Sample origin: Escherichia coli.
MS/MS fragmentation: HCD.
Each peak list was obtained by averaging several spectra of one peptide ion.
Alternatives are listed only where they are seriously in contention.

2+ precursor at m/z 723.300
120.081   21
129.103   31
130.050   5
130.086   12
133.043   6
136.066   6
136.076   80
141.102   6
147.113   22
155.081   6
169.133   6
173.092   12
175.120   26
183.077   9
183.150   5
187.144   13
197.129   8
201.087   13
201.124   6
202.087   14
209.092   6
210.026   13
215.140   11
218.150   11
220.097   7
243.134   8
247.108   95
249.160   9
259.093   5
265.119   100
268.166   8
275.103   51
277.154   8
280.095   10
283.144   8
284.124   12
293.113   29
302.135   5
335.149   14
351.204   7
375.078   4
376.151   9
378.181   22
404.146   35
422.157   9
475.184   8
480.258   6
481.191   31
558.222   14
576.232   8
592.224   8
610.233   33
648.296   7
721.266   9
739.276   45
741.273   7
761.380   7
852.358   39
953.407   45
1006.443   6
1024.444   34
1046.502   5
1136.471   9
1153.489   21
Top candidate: EYEATLEECC[+57.0215]AK
Certainty: 99%
Modifications: carbamidomethylation on C10
Residues whose order the peaks leave open: E1-Y2
Fragment assignments: 147.113 (y1), 218.150 (y2), 378.181 (y3), 481.191 (y4), 610.233 (y5), 739.276 (y6), 852.358 (y7), 953.407 (y8), 1024.444 (y9), 1153.489 (y10), 293.113 (b2), 422.157 (b3), 129.103 (y1-H2O), 130.086 (y1-NH3), 201.124 (y2-NH3), 592.224 (y5-H2O), 721.266 (y6-H2O), 1006.443 (y9-H2O), 1136.471 (y10-NH3), 275.103 (b2-H2O), 404.146 (b3-H2O), 475.184 (b4-H2O), 576.232 (b5-H2O), 265.119 (a2), 155.081 (int AT-H2O), 173.092 (int AT), 183.077 (int EA-H2O), 187.144 (int TL-CO), 197.129 (int TL-H2O), 201.087 (int EA), 215.140 (int TL), 243.134 (int LE), 259.093 (int EE), 284.124 (int EAT-H2O), 302.135 (int EAT), 133.043 (immonium C(cam)), 136.076 (immonium Y)